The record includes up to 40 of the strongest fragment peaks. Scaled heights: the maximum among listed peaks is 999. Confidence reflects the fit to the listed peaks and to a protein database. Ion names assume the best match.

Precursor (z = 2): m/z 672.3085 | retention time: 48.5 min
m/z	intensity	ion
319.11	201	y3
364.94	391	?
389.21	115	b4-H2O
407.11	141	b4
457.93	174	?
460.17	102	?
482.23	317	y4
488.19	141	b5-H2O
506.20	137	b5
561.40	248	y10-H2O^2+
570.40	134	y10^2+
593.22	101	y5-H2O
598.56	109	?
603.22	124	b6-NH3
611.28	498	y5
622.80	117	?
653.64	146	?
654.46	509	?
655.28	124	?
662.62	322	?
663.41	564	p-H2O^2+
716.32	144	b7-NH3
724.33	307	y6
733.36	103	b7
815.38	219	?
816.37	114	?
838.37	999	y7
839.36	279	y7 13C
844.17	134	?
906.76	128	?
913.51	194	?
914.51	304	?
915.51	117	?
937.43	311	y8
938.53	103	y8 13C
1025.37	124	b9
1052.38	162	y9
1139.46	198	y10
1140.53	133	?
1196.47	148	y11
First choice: FGSDVNLEYN[Deamidated]GK
Certainty: very strong, 98%
Molecular formula: C59H86N14O22; Precursor mass error: -1.2 ppm; Matched intensity: 63%; Bond coverage: 9 of 11; Precursor neutral mass: 1342.602 Da; Residues the ladder does not order: N10-K12

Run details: Protein cleavage by trypsin. Instrument: LTQ Orbitrap Velos, CID. Fragment m/z values are accurate only to about 0.5.